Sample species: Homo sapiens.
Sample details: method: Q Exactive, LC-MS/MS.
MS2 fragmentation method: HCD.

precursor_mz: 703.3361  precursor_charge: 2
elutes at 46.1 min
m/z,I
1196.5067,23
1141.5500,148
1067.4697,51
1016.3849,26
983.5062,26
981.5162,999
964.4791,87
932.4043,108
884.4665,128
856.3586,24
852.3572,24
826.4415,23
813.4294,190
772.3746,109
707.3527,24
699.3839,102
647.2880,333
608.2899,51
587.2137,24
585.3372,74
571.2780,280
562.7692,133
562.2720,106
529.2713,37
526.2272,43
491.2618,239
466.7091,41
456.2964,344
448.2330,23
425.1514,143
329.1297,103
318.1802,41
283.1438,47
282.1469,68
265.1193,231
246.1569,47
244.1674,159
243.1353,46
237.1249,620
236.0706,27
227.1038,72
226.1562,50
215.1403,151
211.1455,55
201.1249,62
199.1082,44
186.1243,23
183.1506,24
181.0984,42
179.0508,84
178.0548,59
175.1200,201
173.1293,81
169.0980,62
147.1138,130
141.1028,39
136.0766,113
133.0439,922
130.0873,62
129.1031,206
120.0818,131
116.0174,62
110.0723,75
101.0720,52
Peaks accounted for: 981.5162 is y_9; 133.0439 is imm C(cam); 237.1249 is a_2; 456.2964 is y_4; 571.2780 is y_10(2+); 491.2618 is y_9(2+); 265.1193 is b_2; 175.1200 is y_1; 813.4294 is y_7; 1141.5500 is y_10; 425.1514 is b_3; 562.7692 is y_10-NH3(2+); 884.4665 is y_8; 136.0766 is imm Y; 562.2720 is y_10-H2O(2+); 329.1297 is internal-C[Carbamidomethyl]PA; 699.3839 is y_6; 585.3372 is y_5; 227.1038 is internal-EP; 169.0980 is internal-PA; 211.1455 is internal-PI; 283.1438 is internal-PAN; 246.1569 is y_2; 199.1082 is internal-EP-CO; 526.2272 is internal-PANNE; 141.1028 is internal-PA-CO; 183.1506 is internal-PI-CO
Peptide: TYC[Carbamidomethyl]PANNEPIAR
Match confidence: 0.99
Runners-up: -
Cleavages seen: 9 of 11; Protein: Alpha-aminoadipic semialdehyde dehydrogenase (ALDH7A1, P49419); Residues: 68-79; Order taken from the database: T1-Y2, P9-I10